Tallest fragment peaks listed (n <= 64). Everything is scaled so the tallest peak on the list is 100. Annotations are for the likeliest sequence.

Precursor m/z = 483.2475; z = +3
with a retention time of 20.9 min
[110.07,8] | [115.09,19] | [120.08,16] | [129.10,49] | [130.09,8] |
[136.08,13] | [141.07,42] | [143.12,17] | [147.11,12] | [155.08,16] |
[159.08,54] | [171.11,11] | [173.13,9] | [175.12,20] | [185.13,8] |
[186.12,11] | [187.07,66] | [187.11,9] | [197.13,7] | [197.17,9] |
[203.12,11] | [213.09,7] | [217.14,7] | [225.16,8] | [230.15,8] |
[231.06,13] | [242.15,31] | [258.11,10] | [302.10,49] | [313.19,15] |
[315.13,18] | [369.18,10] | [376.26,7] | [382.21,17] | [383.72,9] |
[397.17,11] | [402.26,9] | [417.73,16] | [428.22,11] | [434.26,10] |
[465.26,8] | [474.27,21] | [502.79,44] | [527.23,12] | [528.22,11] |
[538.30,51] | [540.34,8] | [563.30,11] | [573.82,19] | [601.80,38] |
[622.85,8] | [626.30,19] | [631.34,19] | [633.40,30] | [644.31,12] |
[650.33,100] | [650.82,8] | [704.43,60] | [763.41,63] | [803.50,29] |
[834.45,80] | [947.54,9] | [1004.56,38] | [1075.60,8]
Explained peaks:
y1 +R	175.12
y3 +KM	434.26
y4 +E	563.30
y5 +S	650.33
y6 +I	763.41
y6^2	382.21
y7 +A	834.45
y7^2	417.73
y8 +L	947.54
y8^2	474.27
y9 +G	1004.56
y9^2	502.79
y10 +A	1075.60
y10^2	538.30
y11^2 +A	573.82
y12^2 +D	631.34
b2 +AD	187.07
b3 +D	302.10
a2	159.08
internal GL-CO	143.12
internal GL	171.11
internal LA	185.13
internal DD	231.06
internal AGL	242.15
internal DAA	258.11
internal AAGL	313.19
internal DAAG	315.13
First choice: ADDAAGLAISEKMR (very strong)
Formula: C59H102N18O22S; Theoretical neutral mass: 1446.7137 Da; Precursor mass error: +4.8 ppm; Share of listed intensity explained: 59%; From protein: Flagellin (GFC01_04115, A0A6N7INB4); Position in protein: 40-53

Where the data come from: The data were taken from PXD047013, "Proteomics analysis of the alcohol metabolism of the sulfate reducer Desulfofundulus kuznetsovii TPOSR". Species: Desulfofundulus sp. TPOSR. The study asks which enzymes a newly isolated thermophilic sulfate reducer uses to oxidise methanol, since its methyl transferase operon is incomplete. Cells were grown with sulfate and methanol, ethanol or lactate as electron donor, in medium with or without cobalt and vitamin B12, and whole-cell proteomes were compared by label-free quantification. The sample: strain: TPOSR (DSM 110707); genome: GCF_011393055.1; material: cells; treatment: lactate (20 mM) as electron donor; time: mid-exponential phase. Protein digestion was performed with trypsin. Mass spectrometer: Orbitrap Exploris 480. Fragmentation method: HCD.